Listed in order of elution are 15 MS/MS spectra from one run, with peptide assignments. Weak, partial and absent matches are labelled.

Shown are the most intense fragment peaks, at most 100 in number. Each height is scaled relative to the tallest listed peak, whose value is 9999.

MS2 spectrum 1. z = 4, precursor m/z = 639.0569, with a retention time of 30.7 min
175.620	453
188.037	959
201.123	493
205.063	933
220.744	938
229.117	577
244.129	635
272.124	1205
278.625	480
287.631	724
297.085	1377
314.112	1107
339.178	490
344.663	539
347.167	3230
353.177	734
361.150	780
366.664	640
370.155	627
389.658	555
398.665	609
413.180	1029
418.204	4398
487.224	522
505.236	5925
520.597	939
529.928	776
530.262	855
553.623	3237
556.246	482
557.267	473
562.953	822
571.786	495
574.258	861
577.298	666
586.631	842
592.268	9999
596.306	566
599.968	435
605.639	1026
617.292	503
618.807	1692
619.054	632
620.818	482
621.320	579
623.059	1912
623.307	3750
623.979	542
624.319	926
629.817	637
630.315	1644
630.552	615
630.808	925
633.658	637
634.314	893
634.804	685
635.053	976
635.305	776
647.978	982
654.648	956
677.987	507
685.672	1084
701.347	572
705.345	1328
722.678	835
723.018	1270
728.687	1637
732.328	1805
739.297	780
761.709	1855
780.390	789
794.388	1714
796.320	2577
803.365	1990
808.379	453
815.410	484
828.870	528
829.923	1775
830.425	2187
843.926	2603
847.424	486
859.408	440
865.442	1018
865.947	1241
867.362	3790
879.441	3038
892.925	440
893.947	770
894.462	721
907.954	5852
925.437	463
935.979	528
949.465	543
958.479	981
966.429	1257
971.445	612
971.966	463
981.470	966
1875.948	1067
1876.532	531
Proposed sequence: unidentified
Measured neutral mass: 2552.198 Da

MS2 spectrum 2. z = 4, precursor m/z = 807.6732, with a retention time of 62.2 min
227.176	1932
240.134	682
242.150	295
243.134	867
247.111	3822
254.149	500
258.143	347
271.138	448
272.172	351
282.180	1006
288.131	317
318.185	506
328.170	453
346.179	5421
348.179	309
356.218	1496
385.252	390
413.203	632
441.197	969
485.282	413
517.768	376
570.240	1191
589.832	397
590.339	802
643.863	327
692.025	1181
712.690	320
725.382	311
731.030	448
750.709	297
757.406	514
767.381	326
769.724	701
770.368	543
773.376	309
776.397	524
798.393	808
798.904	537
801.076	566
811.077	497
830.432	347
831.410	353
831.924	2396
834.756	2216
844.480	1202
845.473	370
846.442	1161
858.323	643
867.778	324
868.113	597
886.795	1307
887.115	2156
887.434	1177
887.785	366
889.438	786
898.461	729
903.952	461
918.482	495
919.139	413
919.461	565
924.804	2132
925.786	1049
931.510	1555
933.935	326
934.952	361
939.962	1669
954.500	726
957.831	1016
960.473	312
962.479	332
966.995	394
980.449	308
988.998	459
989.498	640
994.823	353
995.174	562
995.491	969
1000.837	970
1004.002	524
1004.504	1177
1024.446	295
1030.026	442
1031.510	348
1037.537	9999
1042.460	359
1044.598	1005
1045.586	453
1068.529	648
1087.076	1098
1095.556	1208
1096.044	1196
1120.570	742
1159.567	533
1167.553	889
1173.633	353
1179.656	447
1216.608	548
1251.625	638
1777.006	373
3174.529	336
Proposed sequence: no confident match
Measured neutral mass: 3226.664 Da

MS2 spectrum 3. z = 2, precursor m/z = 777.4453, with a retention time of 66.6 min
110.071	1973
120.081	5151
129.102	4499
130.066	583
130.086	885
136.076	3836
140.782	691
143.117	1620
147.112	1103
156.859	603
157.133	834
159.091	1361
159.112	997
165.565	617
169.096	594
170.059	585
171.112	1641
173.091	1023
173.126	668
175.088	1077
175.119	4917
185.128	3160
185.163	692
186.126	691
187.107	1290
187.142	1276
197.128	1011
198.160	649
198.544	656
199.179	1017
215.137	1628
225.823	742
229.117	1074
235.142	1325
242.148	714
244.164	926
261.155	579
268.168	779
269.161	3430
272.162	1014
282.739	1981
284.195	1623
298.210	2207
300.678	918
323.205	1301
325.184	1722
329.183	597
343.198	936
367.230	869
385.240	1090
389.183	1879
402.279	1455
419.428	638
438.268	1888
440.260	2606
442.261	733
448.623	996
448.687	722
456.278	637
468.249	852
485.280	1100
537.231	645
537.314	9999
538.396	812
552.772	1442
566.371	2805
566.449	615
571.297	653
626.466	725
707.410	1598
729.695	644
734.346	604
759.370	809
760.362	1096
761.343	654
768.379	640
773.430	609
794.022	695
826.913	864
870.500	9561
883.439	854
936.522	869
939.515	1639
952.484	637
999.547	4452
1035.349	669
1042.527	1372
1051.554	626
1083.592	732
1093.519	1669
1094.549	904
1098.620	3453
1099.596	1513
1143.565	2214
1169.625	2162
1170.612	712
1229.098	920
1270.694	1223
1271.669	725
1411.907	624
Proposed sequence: none found
Measured neutral mass: 1552.876 Da

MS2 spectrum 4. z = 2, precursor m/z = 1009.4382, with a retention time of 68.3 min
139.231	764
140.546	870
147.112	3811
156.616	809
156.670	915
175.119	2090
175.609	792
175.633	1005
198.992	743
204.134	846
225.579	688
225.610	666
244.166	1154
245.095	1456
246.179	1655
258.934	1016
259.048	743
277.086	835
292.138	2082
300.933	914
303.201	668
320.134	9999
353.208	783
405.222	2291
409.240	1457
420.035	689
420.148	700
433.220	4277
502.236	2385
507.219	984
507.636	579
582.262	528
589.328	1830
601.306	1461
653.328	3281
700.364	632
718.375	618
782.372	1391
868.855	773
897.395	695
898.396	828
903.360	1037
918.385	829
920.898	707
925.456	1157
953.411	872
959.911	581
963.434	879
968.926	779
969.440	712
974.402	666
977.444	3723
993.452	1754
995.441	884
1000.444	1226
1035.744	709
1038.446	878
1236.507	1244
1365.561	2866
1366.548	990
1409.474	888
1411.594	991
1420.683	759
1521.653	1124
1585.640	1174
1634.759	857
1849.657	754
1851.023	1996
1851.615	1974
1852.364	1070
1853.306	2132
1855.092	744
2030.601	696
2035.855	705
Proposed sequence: unknown
Measured neutral mass: 2016.862 Da

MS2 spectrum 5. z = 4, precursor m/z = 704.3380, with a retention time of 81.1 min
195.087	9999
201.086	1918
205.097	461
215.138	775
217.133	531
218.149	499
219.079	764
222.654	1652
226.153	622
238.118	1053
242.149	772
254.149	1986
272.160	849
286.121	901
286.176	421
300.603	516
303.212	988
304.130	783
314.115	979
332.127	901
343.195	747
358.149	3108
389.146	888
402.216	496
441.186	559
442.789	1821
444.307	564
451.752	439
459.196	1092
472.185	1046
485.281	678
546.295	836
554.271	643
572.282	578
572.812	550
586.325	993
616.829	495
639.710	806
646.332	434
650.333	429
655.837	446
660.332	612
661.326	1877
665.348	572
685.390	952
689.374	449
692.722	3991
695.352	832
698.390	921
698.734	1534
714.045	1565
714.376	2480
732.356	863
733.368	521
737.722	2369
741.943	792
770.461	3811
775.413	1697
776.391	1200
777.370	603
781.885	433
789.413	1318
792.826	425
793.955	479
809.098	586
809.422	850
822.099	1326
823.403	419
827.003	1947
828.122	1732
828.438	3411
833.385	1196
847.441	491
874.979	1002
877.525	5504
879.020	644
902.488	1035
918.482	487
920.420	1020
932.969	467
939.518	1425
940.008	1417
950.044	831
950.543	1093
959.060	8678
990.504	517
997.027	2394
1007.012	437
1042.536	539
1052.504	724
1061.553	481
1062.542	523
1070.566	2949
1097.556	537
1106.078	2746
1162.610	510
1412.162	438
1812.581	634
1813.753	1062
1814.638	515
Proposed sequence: unknown
Measured neutral mass: 2813.323 Da

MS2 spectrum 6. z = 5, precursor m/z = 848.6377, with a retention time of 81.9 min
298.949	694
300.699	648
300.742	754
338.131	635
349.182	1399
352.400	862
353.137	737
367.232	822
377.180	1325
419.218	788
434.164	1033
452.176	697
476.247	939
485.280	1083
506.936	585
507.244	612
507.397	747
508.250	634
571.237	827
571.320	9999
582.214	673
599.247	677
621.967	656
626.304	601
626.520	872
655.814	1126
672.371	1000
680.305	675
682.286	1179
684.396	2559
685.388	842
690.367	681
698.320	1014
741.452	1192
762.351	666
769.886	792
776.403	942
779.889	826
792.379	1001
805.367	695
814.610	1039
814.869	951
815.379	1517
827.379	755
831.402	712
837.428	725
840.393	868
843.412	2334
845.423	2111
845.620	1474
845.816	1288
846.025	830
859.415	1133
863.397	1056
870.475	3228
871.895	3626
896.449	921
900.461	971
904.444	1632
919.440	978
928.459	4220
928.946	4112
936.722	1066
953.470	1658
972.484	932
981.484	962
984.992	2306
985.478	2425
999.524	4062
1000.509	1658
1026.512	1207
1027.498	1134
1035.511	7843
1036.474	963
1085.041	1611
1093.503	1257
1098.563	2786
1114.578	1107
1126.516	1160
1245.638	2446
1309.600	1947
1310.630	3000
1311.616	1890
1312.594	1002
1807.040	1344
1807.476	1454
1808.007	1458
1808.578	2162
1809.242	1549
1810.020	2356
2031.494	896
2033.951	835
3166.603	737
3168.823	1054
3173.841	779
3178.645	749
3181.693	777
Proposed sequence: no peptide assigned
Measured neutral mass: 4238.152 Da

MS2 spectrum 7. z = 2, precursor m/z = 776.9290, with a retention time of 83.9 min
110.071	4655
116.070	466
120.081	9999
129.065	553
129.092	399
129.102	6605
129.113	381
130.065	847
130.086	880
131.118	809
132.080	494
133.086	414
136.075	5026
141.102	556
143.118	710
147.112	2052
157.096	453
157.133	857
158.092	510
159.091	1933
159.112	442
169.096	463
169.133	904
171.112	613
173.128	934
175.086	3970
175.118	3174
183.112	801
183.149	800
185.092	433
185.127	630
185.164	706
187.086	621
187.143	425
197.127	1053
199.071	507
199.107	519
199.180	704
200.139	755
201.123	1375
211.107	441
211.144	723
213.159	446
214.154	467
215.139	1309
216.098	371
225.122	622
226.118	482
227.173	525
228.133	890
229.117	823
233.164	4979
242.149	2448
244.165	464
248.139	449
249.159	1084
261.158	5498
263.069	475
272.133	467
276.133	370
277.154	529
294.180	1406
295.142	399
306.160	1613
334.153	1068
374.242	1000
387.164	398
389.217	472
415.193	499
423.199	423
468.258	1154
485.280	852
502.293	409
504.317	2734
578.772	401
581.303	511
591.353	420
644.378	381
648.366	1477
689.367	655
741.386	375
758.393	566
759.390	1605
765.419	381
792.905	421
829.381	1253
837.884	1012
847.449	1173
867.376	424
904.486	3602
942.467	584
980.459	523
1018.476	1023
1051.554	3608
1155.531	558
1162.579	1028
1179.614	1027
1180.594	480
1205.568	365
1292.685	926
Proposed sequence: unidentified
Measured neutral mass: 1551.843 Da

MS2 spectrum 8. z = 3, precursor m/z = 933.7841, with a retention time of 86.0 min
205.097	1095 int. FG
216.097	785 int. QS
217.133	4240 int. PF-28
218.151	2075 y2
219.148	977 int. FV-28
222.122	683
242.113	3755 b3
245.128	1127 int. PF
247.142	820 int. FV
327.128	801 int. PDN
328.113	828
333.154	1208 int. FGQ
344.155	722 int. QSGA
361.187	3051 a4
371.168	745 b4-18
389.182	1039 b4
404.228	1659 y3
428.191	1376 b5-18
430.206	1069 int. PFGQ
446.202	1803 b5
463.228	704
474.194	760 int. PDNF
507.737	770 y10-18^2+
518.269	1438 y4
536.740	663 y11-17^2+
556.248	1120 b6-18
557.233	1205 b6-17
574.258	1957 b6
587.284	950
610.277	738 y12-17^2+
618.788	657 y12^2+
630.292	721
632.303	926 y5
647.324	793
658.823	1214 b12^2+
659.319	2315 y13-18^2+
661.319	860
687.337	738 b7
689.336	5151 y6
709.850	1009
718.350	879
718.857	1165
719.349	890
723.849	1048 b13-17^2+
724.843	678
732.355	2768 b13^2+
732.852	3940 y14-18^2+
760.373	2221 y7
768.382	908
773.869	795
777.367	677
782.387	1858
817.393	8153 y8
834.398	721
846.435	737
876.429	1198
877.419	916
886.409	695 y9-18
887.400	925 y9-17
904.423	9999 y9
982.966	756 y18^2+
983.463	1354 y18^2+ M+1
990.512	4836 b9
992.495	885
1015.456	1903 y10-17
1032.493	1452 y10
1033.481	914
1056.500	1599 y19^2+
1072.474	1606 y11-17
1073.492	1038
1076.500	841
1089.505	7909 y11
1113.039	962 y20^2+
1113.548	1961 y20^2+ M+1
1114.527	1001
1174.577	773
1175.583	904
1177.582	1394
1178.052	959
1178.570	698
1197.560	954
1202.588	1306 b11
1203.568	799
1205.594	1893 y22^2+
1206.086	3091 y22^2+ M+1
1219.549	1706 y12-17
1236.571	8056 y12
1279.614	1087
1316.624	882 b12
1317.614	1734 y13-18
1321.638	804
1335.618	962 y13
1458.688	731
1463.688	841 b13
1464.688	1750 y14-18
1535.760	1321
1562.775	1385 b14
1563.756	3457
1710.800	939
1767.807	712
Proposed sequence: SGPFGQIFRPDNFVFGQSGAGNNWAK via the M+1 peak
How sure: 0.90
Bonds covered: 21 of 25; Measured neutral mass: 2798.330 Da (M+1 peak); Order not shown by the fragments: S1-P3, P10-D11, A25-K26

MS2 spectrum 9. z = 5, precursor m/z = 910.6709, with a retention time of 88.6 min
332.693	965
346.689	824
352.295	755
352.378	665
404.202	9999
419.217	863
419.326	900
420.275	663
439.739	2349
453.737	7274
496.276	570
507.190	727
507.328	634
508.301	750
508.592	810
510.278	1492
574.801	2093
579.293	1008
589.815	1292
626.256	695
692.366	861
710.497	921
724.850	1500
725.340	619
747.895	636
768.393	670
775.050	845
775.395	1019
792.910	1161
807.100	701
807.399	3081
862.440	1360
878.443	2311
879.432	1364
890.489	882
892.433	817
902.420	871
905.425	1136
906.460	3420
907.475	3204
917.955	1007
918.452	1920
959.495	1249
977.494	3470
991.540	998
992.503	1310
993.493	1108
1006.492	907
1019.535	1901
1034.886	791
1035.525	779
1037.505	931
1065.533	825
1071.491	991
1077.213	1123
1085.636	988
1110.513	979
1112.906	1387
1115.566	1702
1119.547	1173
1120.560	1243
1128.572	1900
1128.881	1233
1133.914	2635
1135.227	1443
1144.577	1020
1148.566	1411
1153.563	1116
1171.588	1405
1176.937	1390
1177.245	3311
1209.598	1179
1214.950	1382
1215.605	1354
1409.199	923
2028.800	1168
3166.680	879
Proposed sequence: unidentified
Measured neutral mass: 4548.318 Da

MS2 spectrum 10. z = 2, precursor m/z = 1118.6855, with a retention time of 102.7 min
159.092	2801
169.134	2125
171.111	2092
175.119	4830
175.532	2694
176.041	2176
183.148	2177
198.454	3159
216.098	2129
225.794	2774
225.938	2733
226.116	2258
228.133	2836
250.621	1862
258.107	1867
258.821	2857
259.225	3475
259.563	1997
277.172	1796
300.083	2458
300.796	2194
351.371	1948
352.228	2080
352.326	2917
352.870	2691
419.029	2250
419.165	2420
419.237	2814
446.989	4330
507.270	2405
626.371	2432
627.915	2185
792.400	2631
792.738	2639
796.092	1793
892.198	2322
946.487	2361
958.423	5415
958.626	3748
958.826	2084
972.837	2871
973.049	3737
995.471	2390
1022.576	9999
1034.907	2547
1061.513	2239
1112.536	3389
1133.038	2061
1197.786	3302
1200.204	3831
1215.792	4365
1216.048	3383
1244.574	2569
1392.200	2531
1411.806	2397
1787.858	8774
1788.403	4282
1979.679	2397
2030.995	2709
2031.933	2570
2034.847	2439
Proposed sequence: no confident match
Measured neutral mass: 2235.356 Da

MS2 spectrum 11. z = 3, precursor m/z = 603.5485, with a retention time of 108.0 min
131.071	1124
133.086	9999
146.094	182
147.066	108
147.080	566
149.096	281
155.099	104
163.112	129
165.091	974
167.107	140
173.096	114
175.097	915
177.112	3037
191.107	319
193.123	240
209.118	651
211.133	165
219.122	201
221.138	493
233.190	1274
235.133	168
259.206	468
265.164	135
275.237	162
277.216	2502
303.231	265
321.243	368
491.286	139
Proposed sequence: no reliable match
Measured neutral mass: 1807.624 Da

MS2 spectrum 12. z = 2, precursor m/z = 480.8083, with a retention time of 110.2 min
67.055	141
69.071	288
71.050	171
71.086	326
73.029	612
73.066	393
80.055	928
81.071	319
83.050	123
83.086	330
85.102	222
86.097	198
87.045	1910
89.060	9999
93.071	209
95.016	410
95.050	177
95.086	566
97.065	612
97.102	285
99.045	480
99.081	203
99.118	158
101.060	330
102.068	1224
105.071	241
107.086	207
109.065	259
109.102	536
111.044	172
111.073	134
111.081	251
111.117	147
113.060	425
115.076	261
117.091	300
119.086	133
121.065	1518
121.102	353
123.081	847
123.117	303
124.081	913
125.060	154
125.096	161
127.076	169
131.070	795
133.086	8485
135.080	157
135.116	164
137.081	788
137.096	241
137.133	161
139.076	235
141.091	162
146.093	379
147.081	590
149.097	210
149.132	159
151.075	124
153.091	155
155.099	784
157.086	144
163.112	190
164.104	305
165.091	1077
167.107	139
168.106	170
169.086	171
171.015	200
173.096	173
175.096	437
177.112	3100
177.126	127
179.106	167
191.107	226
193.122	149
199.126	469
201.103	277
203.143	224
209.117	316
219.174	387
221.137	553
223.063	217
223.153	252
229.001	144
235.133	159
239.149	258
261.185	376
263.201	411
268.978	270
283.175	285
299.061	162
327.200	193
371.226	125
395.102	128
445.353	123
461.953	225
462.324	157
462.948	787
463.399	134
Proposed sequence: none found
Measured neutral mass: 959.602 Da

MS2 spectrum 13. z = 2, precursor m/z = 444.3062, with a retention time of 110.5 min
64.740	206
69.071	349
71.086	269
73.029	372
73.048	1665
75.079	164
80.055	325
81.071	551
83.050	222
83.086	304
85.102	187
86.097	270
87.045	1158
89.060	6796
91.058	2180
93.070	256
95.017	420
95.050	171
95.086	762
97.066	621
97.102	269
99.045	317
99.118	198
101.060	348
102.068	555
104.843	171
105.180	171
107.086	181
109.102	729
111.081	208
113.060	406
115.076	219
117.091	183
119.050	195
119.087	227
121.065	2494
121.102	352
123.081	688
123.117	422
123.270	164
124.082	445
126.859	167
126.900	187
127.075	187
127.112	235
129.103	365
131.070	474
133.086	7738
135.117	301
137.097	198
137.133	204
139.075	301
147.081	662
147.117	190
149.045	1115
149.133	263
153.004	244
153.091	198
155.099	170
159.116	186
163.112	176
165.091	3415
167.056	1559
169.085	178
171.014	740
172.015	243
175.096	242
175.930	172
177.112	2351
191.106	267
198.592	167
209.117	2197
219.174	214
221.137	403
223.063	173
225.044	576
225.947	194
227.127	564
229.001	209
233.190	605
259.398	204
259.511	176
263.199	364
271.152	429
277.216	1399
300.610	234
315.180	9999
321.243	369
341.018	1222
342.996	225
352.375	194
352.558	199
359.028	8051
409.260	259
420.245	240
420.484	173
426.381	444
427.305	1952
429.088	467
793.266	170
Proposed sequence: unassigned
Measured neutral mass: 886.598 Da

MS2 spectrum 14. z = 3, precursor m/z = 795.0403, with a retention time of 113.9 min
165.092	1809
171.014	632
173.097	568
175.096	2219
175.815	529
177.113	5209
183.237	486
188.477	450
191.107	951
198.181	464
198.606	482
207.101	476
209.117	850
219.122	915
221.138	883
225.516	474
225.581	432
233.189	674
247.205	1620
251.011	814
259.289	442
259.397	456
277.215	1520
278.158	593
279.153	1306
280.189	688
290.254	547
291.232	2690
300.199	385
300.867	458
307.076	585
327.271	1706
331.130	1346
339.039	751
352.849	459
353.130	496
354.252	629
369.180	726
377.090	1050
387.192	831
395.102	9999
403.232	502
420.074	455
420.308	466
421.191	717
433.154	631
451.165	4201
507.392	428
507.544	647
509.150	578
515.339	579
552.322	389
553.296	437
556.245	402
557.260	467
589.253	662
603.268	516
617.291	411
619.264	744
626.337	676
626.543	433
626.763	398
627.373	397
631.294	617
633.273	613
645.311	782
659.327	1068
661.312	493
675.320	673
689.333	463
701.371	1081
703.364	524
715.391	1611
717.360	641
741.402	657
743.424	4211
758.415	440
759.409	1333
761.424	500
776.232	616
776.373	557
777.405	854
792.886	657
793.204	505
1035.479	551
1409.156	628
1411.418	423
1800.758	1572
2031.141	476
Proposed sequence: no reliable match
Measured neutral mass: 2382.099 Da

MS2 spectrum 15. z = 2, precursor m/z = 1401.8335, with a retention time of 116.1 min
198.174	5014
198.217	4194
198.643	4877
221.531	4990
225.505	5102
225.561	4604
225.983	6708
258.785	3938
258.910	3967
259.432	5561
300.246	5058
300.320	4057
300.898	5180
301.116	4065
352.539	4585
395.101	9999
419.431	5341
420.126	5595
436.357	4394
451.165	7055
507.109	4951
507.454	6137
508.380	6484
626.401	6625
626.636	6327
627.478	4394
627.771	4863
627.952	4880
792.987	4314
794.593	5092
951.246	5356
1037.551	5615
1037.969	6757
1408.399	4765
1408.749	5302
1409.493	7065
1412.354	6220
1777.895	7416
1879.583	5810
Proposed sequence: none found
Measured neutral mass: 2801.652 Da

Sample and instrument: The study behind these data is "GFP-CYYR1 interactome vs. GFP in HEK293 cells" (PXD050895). The sample under study is from Homo sapiens. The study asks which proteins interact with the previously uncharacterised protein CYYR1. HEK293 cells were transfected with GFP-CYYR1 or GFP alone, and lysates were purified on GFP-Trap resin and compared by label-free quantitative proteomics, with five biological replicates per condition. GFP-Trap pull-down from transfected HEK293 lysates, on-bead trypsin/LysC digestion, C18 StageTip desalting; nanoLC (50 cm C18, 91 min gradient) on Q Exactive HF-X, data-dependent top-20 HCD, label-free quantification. Conditions of this sample: strain: HEK293; material: cell lysate; extract: GFP-Trap affinity pull-down. The proteins underwent trypsin digestion. Mass spectrometer Q Exactive HF-X, fragmentation HCD.